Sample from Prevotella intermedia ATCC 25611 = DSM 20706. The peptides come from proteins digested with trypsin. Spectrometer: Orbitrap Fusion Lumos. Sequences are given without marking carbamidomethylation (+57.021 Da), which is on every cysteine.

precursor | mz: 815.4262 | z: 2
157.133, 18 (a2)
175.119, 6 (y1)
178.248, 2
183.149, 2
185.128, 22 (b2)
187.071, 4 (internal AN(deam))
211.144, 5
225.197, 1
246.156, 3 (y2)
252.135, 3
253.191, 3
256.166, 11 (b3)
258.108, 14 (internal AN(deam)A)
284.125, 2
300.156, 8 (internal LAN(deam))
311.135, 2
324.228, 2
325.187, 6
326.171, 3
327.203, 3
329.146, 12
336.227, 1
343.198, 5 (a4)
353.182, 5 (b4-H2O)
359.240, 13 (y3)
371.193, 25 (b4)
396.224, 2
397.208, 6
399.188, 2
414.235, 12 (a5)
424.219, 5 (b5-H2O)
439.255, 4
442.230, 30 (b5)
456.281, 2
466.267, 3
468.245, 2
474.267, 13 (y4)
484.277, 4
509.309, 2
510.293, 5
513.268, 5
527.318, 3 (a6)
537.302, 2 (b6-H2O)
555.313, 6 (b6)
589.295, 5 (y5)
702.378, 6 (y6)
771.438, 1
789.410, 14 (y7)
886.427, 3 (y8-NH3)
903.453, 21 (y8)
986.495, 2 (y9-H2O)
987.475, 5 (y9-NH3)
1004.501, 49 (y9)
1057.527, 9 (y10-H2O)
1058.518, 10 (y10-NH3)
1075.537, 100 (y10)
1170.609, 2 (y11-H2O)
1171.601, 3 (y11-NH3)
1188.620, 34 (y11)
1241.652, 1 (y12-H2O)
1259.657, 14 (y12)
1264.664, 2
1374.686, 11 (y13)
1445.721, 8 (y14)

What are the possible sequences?
ALAN(deam)AIATNSIDDLAR
Reliability: secure, 99%
Competing matches: nothing close

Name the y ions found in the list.
y1, y2, y3, y4, y5, y6, y7, y8, y9, y10, y11, y12, y13 and y14.

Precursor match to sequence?
The error is +0.5 ppm, given a calculated m/z of 815.4258.

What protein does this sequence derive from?
Aminopeptidase (CTM59_12260, A0A0H5B800), residues 46 to 61; number of other genes with the same peptide: 6.